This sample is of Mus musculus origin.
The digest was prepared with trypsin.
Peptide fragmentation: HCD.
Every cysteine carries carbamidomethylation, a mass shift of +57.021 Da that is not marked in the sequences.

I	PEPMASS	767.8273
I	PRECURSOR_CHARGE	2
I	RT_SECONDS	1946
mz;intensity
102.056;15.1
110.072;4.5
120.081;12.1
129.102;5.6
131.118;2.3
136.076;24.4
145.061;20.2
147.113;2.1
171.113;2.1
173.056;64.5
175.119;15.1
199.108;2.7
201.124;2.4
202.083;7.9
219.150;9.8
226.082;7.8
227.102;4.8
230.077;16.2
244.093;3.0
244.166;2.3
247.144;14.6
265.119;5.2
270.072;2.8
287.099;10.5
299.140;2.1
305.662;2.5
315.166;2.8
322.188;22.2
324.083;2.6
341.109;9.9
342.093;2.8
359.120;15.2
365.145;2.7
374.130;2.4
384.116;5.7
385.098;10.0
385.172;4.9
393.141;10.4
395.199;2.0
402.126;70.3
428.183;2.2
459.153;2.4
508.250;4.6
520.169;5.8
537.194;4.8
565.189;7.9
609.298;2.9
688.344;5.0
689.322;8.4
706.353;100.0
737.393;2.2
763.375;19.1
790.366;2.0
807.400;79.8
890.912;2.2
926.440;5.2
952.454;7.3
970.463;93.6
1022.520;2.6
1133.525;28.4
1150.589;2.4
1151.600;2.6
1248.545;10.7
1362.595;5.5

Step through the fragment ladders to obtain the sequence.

Charge 2+ and m/z 767.8273 put the neutral mass of the precursor at 1533.640 Da.

Take water plus a proton (19.018) as the start and read the y series from the C-terminus:
y1 175.119: +156.101 = R
y2 322.188: +147.069 = F
y? 508.250: +186.062 = a gap that fits W, or A + D, or E + G (order open)
y? 609.298: +101.048 = T
y? 706.353: +97.055 = P
y? 807.400: +101.047 = T
y? 970.463: +163.063 = Y
y? 1133.525: +163.062 = Y
y? 1248.545: +115.020 = D
y? 1362.595: +114.050 = N
From the last y ion up to MH+: 172.05 = a gap that fits D + G (order open)

b ladder (N-terminus first), start = proton (1.007):
b? 173.056: +172.049 = a gap that fits D + G (order open)
b? 287.099: +114.043 = N
b? 402.126: +115.027 = D
b? 565.189: +163.063 = Y

The steps fix (172.049 Da)NDYYTPT(186.062 Da)FR, where a mass stands for residues that they leave open.

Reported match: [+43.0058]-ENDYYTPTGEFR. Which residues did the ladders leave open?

- [+43.0058]-E: calculated 172.048, observed 172.049
- GE: calculated 186.064, observed 186.062
Peptide mass: 1533.637 Da (calculated).

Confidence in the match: 0.90
Fragment assignments:
ion	m/z
y1	175.12
y2	322.19
y4	508.25
y5	609.30
y6	706.35
y7	807.40
y8	970.46
y9	1133.53
y10	1248.55
y11	1362.60
b1	173.06
b2	287.10
b3	402.13
b4	565.19
y6-18	688.34
y6-17	689.32
y7-17	790.37
y7-18^2	395.20
y8-18	952.45
b2-17	270.07
b3-18	384.12
b3-17	385.10
a1	145.06
a3	374.13
a4	537.19
TP-28 internal	171.11
TP internal	199.11
ND-28 internal	202.08
ND internal	230.08
YT internal	265.12
PTGE internal	385.17
NDY internal	393.14
YYT internal	428.18
imm. E	102.06
imm. F	120.08
imm. Y	136.08